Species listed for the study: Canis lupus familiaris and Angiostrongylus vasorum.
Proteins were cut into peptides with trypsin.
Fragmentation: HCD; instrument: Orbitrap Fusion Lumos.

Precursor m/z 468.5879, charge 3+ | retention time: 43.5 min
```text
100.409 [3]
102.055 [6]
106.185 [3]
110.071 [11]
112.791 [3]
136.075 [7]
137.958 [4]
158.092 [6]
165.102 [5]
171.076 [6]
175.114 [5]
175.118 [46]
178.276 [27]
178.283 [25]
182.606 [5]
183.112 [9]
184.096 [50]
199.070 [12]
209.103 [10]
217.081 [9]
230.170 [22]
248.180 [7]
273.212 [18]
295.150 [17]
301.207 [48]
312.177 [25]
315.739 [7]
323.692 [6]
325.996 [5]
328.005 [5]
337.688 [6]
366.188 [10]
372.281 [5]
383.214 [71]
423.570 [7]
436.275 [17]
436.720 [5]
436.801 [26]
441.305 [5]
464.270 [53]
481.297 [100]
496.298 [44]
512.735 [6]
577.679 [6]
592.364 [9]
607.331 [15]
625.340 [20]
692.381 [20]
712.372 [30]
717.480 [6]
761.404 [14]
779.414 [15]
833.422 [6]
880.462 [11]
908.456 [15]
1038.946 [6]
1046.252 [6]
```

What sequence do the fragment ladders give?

From precursor m/z 468.5879 and charge 3+, the neutral mass comes to 1402.742 Da.

y series, read from the C-terminus, beginning at water plus a proton (19.018):
y1 175.118: +156.100 = R
y2 312.177: +137.059 = H
y3 383.214: +71.037 = A
y4 496.298: +113.084 = L/I
y5 625.340: +129.042 = E
y6 712.372: +87.032 = S
Spacing between the final y ion and MH+: 691.38 = residues left unassigned

We read the b series from the N-terminus, starting from a proton (1.007):
b1 301.207: +300.200 = A with the terminal +229.16
b2 464.270: +163.063 = Y
b ion 692.381: +228.111 = a gap that fits D + L/I, or E + V, or M + P (order open)
b ion 779.414: +87.033 = S
b ion 908.456: +129.042 = E

Result: [+229.1629]-AY(228.111 Da)SELAHR, incomplete where a mass is shown. Any L could be I.

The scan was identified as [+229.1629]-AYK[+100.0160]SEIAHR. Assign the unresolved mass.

Gap 228.111 -> K[+100.0160] (228.111)
Whole peptide: calculated 1402.741 Da, measured 1402.742.

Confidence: 0.90
Marked peaks:
175.118 y1
312.177 y2
383.214 y3
496.298 y4
625.340 y5
712.372 y6
301.207 b1
464.270 b2
692.381 b3
779.414 b4
908.456 b5
158.092 y1-NH3
295.150 y2-NH3
366.188 y3-NH3
607.331 y5-H2O
337.688 b3-H2O++
761.404 b4-H2O
273.212 a1
436.275 a2
880.462 a5
199.070 internal SE-H2O
209.103 internal AH
217.081 internal SE
102.055 imm. E
110.071 imm. H
136.075 imm. Y
230.170 whole tag